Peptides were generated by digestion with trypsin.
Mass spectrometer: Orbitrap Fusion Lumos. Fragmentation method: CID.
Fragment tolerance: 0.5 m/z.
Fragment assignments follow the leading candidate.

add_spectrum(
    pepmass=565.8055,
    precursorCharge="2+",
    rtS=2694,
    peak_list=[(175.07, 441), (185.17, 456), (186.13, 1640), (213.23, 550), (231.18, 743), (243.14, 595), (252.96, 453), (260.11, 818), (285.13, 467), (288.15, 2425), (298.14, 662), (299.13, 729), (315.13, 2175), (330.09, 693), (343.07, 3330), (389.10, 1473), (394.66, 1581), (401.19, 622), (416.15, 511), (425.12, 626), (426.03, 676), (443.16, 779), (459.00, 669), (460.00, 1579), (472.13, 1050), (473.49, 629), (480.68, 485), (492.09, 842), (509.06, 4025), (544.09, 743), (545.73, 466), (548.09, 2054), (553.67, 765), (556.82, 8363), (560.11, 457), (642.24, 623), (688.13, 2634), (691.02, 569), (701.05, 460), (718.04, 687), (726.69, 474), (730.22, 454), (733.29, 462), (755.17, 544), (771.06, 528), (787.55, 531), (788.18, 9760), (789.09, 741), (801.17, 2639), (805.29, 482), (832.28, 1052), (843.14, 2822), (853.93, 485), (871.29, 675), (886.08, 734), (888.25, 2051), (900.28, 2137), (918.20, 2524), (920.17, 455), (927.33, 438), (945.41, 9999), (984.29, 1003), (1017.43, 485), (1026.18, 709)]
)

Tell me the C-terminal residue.
Arginine, written R.

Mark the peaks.
175.07 is y1, 288.15 is y2, 401.19 is y3, 472.13 is y4, 556.82 is precursor-H2O++, 642.24 is y6, 730.22 is b7, 843.14 is b8, 900.28 is y8

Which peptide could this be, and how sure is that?
TEEEGLALIR
Confidence: 99%

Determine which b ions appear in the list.
b7 and b8.

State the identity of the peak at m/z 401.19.
m/z 401.19 is y3: the last 3 residues (LIR), charge 1+.

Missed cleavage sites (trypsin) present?
Zero.

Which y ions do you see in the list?
y1, y2, y3, y4, y6 and y8.